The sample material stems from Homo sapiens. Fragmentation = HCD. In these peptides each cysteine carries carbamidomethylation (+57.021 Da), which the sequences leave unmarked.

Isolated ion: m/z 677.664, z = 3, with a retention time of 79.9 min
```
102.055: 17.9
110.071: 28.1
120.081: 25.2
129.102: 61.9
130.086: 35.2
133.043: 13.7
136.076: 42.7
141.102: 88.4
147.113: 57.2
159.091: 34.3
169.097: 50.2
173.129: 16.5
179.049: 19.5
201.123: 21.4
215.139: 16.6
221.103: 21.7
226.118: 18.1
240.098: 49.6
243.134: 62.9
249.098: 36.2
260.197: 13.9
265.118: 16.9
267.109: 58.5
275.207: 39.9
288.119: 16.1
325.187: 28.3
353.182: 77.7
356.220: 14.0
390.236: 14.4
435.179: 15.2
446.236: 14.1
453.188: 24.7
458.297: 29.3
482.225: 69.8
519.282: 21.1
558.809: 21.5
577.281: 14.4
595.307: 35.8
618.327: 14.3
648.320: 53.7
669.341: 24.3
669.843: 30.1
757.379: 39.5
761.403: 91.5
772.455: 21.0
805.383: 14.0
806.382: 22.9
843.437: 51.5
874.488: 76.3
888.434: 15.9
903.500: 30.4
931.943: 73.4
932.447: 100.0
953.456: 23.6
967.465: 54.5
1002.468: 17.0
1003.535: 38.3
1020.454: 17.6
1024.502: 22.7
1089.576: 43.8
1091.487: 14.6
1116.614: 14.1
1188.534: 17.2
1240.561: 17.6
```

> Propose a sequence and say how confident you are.
PASFDAREQWPQCPTIK (0.99)

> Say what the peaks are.
y15++ isotope: 932.447
a2: 141.102
y15++: 931.943
y1-H2O: 129.102
y1: 147.113
y16++: 967.465
y7: 843.437
b2: 169.097
y12++: 757.379
y1-NH3: 130.086
imm. W: 159.091
y4: 458.297
imm. F: 120.081
y13-NH3++: 806.382
imm. E: 102.055
b10: 1188.534
b9: 1002.468
y14++: 888.434
y5: 618.327
y2: 260.197
imm. C(cam): 133.043

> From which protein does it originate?
Cathepsin B (CTSB, P07858), residues 81 to 97.

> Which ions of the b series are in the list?
b2, b9 and b10.

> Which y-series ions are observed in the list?
y1, y2, y4, y5, y7, y12, y14, y15 and y16.